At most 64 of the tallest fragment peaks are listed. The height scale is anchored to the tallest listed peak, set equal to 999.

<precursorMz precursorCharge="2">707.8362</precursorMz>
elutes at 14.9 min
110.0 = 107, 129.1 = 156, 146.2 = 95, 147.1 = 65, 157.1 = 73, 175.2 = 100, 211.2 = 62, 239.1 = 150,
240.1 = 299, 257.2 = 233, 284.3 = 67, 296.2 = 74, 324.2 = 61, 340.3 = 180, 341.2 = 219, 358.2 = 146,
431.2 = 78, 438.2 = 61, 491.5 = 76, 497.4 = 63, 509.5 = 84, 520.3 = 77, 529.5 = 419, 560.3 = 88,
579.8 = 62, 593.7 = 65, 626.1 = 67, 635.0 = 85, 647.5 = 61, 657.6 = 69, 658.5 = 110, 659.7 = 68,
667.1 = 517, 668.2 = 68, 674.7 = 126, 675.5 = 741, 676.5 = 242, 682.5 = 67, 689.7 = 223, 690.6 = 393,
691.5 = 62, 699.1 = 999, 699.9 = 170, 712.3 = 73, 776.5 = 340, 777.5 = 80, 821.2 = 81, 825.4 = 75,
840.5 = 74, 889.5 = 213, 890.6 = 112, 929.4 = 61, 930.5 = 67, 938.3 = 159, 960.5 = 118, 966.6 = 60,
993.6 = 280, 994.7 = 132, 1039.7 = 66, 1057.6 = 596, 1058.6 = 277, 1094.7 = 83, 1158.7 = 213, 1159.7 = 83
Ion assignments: y2 +HK = 284.3, y3 +M[+15.9949] = 431.2, y4 +E = 560.3, y5 +D = 675.5, y6 +T = 776.5, y7 +L = 889.5, y8 +A = 960.5, y9 +P = 1057.6, y9++ = 529.5, y10 +T = 1158.7, y10++ = 579.8, b2 +QQ = 257.2, b3 +T = 358.2, y1-H2O = 129.1, y9-H2O = 1039.7, b2-H2O = 239.1, b2-NH3 = 240.1, b3-H2O = 340.3, b3-NH3 = 341.2, b4-NH3 = 438.2, b5-NH3 = 509.5, b9-H2O = 966.6, b11++ or y11-H2O++ = 635.0, parent-H2O++ = 699.1, imm. H = 110.0, y5 M+1 = 676.5, y6 M+1 = 777.5, y7 M+1 = 890.6, y9 M+1 = 1058.6, y10 M+1 = 1159.7
Proposed sequence: QQTPALTDEM[+15.9949]HK
Estimated confidence: almost certain
Modified residues: oxidation on M10 | Chemical formula: C58H95N17O22S | Monoisotopic mass: 1413.6558 Da | Precursor error: +1.4 ppm | Share of listed intensity explained: 63% | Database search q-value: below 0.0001 | Protein: Rhoptry kinase family protein ROP40 (Incomplete catalytic triad) (ROP40, S8G8N6) | Location: 188-199 | Organism: Toxoplasma gondii | Measured neutral mass: 1413.658 Da

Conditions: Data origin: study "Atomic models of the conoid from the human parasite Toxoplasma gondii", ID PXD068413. The sample originates from Toxoplasma gondii. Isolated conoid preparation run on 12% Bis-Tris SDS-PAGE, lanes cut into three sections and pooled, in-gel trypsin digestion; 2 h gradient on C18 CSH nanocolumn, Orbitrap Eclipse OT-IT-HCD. The digestion used trypsin. Note that the instrument was Orbitrap Eclipse. Expect fragment mass errors of up to 0.5 m/z.